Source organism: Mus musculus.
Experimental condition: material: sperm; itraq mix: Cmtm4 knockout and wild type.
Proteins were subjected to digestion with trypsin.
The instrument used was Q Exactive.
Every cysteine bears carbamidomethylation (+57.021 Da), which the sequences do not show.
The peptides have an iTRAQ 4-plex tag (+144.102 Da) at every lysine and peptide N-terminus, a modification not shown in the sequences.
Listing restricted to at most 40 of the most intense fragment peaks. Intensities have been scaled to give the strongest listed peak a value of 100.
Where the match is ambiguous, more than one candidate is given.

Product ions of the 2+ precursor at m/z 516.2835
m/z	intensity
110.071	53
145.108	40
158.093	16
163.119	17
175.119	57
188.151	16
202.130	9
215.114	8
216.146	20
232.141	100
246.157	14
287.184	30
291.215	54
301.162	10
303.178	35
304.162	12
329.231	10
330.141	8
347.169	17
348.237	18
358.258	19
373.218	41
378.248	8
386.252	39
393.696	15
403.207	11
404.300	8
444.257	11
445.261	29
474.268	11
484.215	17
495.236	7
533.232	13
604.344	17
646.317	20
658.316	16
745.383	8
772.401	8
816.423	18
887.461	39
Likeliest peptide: AAVLGEN(+0.98)GR (0.99)
Error: -0.4 ppm
Bonds covered: 7 of 8
Protein match: RNA-binding protein Raly (Raly, Q64012)
Protein positions: 70-78
Measured neutral mass: 1030.552 Da
Matched peaks: y1 +R = 175.119, y2 +G = 232.141, y3 +N(+0.98) = 347.169, y5 +GE = 533.232, y6 +L = 646.317, y7 +V = 745.383, y8 +A = 816.423, b1 +A = 216.146, b2 +A = 287.184, b3 +V = 386.252, y1-NH3 = 158.093, y2-NH3 = 215.114, y3-NH3 = 330.141, a1 = 188.151, a3 = 358.258, tag ion = 145.108